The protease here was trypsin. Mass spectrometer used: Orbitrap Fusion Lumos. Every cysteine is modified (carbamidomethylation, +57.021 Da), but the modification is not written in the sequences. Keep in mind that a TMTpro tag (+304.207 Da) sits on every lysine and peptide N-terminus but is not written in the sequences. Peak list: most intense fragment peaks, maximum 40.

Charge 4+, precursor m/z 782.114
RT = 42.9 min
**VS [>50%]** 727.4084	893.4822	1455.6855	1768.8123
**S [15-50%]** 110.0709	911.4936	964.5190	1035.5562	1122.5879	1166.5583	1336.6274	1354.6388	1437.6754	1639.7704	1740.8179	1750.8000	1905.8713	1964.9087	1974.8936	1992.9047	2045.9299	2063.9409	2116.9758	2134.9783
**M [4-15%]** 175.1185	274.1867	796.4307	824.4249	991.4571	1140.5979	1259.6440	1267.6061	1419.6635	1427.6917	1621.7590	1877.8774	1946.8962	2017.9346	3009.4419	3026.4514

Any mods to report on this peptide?
Yes, namely phosphorylation on S20.

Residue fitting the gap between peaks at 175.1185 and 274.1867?
Between the peaks lies a gap of 99.0682, matching valine (V), for which the residue mass is 99.0684.

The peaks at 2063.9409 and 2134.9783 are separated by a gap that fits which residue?
The gap is 71.0374, which matches alanine (A), residue mass 71.0371.

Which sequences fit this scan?
SRDESASETSTPSEHSAAPS(ph)PQVEVR 99%

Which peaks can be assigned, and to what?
[(893.48, "y_8-H3PO4"), (1768.81, "b_14"), (727.41, "y_6"), (1455.69, "b_11"), (1974.89, "b_16-H2O"), (1437.68, "b_11-H2O"), (1992.90, "b_16"), (1905.87, "b_15"), (2045.93, "b_17-H2O"), (110.07, "Imm-H"), (1122.59, "y_11-H3PO4"), (1035.56, "y_10-H3PO4"), (1639.77, "b_13"), (1750.80, "b_14-H2O"), (1354.64, "b_10"), (2134.98, "b_18"), (1964.91, "a_16"), (1166.56, "b_8"), (1740.82, "a_14"), (1336.63, "b_10-H2O"), (964.52, "y_9-H3PO4"), (2063.94, "b_17"), (2116.98, "b_18-H2O"), (274.19, "y_2"), (1621.76, "b_13-H2O"), (1877.88, "a_15"), (1427.69, "a_11"), (1267.61, "b_9"), (796.43, "y_7-H3PO4"), (175.12, "y_1"), (1259.64, "y_12-H3PO4"), (991.46, "y_8")]